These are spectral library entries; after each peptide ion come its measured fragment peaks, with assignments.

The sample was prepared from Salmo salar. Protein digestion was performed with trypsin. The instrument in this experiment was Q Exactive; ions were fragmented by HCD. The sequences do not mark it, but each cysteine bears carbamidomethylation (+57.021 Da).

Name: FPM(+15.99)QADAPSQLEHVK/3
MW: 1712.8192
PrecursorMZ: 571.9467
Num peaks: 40
101.0713 51 imm. Q
110.0714 59 imm. H
120.0808 74 imm. F
129.1020 57 y1-H2O
130.0861 57 y1-NH3
136.0755 37
147.1124 100 y1
157.0970 43 int. PS-CO
167.0812 23 int. PS-H2O
180.1014 51
185.0919 36 int. PS
217.1336 27 a2
237.1341 49 int. HV
245.0954 43 int. PM(+15.99)
246.1809 52 y2
267.1078 28 int. EH
295.1394 26 int. PSQ-H2O
313.1496 24 int. PSQ
366.1771 29 int. EHV
368.7049 20 y6-NH3²⁺
373.1530 41 int. PM(+15.99)Q
380.1941 38 int. LEH
383.2389 73 y3
444.1925 40 int. PM(+15.99)QA
460.7458 34 y8-NH3²⁺
469.2579 98 y8²⁺
494.2701 22 y4-H2O
512.2817 50 y4
520.2228 22 b4
559.2159 50 int. PM(+15.99)QAD
625.3650 82 y5
630.2526 29 int. PM(+15.99)QADA
706.2845 68 b6
736.4024 33 y6-NH3
749.3209 19
753.4191 35 y6
777.3196 72 b7
840.4550 93 y7
881.4741 22
937.5042 42 y8
Probability correct: 90%
Next best: FP(+15.99)MQADAPSQLEHVK [5%]